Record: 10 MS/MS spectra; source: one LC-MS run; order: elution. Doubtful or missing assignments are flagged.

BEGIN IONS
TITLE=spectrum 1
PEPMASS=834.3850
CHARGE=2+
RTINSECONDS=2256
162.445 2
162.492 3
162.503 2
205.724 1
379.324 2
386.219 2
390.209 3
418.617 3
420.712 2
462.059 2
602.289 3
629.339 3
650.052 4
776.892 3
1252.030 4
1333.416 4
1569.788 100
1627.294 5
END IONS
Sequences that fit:
1) [-17.0265]-QNLIHRPGS[+79.9663]PDQSR - 0.60
Ion assignments: 390.209 = y3+ | 602.289 = y5+

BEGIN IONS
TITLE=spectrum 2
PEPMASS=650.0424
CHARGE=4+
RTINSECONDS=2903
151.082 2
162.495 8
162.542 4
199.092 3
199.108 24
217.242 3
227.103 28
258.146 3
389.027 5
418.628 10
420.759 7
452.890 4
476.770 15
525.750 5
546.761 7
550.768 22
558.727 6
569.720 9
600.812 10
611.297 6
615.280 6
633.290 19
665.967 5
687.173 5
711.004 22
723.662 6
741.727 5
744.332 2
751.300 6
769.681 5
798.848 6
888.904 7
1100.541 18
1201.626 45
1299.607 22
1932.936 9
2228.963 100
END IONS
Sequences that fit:
1) AAPEPEKT[+79.9663]PETEHPAGELPEMEK - 0.50
2) AAPEPEKTPET[+79.9663]EHPAGELPEMEK - 0.10
Ion assignments, assuming the first: 258.146 = y2-H2O+ | 550.768 = y10++ | 615.280 = y5-H2O+ | 633.290 = y5+ | 888.904 = y16-H3PO4++ | 1100.541 = y10+ | 2228.963 = y19+

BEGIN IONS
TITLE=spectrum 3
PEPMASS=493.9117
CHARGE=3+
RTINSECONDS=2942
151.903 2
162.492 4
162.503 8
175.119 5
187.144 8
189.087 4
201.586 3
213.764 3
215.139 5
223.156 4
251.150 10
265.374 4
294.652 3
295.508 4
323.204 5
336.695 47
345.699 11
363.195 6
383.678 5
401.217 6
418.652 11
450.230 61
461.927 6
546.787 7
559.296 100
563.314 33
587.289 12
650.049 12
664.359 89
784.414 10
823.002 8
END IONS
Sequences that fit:
1) HLTSS[+79.9663]PITLSTSR - 0.75
2) HLTS[+79.9663]SPITLSTSR - 0.15
3) HLT[+79.9663]SSPITLSTSR - 0.10
Ion assignments, assuming the first: 175.119 = y1+ | 187.144 = internal LT-CO | 189.087 = internal TS | 215.139 = internal LT | 223.156 = a2+ | 251.150 = b2+ | 363.195 = y3+ | 450.230 = y4+ | 563.314 = y5+ | 664.359 = y6+

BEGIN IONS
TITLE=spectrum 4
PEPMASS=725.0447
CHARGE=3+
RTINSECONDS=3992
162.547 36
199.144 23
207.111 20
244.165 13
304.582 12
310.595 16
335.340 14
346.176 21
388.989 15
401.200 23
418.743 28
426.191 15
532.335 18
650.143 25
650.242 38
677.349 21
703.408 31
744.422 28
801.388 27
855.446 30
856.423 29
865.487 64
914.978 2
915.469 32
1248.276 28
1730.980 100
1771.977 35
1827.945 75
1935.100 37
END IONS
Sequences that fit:
1) VVM[+15.9949]PPRPPAQPSVPPPVS[+79.9663]PK - 0.60
Ion assignments: 199.144 = b2+ | 244.165 = y2+ | 346.176 = b3+ | 401.200 = y7++ | 703.408 = y7-H3PO4+ | 801.388 = y7+ | 865.487 = y17-H3PO4++ | 1827.945 = y17+

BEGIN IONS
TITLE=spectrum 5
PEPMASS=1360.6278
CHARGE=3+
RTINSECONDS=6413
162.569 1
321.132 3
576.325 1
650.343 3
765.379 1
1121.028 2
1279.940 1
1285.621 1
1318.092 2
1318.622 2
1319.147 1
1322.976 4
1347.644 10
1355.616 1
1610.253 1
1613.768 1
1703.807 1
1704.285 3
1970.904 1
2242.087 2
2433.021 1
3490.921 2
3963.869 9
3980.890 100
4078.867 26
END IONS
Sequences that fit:
1) AGS[+79.9663]LHKHELAEAMEVEQEGLVEHQPLEQDDLNFEK - 0.60
Ion assignments: 576.325 = b6-H3PO4+ | 650.343 = y5+ | 765.379 = y6+ | 1347.644 = y11+ | 1703.807 = y29++

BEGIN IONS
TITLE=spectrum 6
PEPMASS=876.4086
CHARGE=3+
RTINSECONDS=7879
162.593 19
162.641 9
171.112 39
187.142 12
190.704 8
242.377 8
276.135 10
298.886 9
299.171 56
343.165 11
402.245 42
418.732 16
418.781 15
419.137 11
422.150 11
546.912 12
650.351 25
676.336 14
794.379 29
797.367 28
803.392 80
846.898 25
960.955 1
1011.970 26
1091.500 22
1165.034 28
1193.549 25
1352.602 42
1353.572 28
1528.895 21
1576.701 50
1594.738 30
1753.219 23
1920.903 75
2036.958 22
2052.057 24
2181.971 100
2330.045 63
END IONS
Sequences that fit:
1) GIQFC[+57.0215]TDLVQLC[+57.0215]NFHNYDNLR - 0.90
Ion assignments: 171.112 = b2+ | 276.135 = internal QF | 299.171 = b3+ | 402.245 = y3+ | 422.150 = internal C[+57.0215]NF | 794.379 = y6+ | 797.367 = y12++ | 846.898 = y13++ | 960.955 = y15++ | 1091.500 = y17++ | 1165.034 = y18++ | 1352.602 = y10+ | 1576.701 = y12-NH3+ | 1920.903 = y15+ | 2181.971 = y17+

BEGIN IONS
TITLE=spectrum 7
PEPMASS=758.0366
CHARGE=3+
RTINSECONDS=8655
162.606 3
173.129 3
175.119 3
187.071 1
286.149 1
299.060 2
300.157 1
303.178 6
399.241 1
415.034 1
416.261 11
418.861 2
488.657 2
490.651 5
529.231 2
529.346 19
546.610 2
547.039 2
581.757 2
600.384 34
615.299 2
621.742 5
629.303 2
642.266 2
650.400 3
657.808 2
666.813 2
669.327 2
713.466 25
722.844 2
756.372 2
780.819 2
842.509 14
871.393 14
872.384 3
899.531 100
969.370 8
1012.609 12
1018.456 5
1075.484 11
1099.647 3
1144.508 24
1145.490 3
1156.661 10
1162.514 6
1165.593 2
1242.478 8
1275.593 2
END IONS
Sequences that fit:
1) S[+79.9663]LSRDGASDFGSLGELALLQR - 0.55
2) SLS[+79.9663]RDGASDFGSLGELALLQR - 0.35
3) SLSRDGAS[+79.9663]DFGSLGELALLQR - 0.10
Source protein: Rho guanine nucleotide exchange factor 2-like isoform X1 (LOC113062356, A0A6P6LTV2)
Residues: 778-798
Ion assignments, assuming the first: 175.119 = y1+ | 187.071 = internal GE | 286.149 = y2-NH3+ | 300.157 = internal LGE | 303.178 = y2+ | 416.261 = y3+ | 529.346 = y4+ | 581.757 = b12-H3PO4++ | 600.384 = y5+ | 621.742 = b12-H2O++ | 666.813 = b14-H3PO4++ | 669.327 = b7-H3PO4+ | 713.466 = y6+ | 842.509 = y7+ | 871.393 = b9-H3PO4+ | 872.384 = b17++ | 899.531 = y8+ | 969.370 = b9+ | 1012.609 = y9+ | 1018.456 = b10-H3PO4+ | 1075.484 = b11-H3PO4+ | 1099.647 = y10+ | 1156.661 = y11+ | 1162.514 = b12-H3PO4+ | 1242.478 = b12-H2O+ | 1275.593 = b13-H3PO4+

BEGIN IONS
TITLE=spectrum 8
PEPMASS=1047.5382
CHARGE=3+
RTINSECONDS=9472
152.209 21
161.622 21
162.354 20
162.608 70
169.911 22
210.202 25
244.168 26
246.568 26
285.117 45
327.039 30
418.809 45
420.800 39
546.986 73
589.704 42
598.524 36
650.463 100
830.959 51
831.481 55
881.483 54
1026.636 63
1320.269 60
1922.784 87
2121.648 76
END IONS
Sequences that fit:
1) T[+79.9663]NSVSVDGQGLQITPLEGTHPLLVFVNPK - 0.35
2) TNS[+79.9663]VSVDGQGLQITPLEGTHPLLVFVNPK - 0.10
3) TNSVS[+79.9663]VDGQGLQITPLEGTHPLLVFVNPK - 0.05
Ion assignments, assuming the first: 244.168 = y2+ | 285.117 = b3-H3PO4+ | 830.959 = y15++ | 881.483 = y16++ | 1026.636 = y9+

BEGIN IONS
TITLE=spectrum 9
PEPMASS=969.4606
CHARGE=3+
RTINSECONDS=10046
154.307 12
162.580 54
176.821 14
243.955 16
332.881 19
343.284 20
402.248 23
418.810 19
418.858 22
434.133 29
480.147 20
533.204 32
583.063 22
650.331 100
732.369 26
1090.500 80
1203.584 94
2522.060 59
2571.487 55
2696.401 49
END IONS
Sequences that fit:
1) DSC[+57.0215]AVITDLEEQLTQLTQENSELNR - 0.90
Source protein: Citron Rho-interacting kinase-like (LOC113052782, A0A6P6KNI5)
Residues: 517-541
Ion assignments: 402.248 = y3+ | 434.133 = b4+ | 533.204 = b5+ | 732.369 = y6+ | 1090.500 = y9+ | 1203.584 = y10+

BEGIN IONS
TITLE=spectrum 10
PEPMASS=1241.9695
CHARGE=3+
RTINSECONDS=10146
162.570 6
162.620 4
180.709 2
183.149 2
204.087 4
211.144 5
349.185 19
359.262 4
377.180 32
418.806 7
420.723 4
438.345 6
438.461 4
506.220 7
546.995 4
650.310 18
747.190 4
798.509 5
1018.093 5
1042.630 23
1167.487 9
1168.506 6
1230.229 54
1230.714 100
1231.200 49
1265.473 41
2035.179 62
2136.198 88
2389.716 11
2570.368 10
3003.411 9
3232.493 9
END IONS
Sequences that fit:
1) [-17.0265]-QPS[+79.9663]VEDGFDNIPLITPLEVGQLQQPFPDKVIVK - 0.90
Source protein: Calcyon neuron-specific vesicular protein (caly, A0A6P6JCY9)
Residues: 49-81
Ion assignments: 183.149 = internal IP-CO | 211.144 = internal IP | 359.262 = y3+ | 377.180 = b4-H3PO4+ | 506.220 = b5-H3PO4+ | 798.509 = y7+ | 1018.093 = y18++ | 1042.630 = y9+ | 1167.487 = b11-H3PO4+ | 1230.229 = y22++ | 1265.473 = b11+ | 2035.179 = y18+ | 2136.198 = y19+

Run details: Origin (species): Carassius carassius. Enzyme: trypsin. Instrument used: Q Exactive.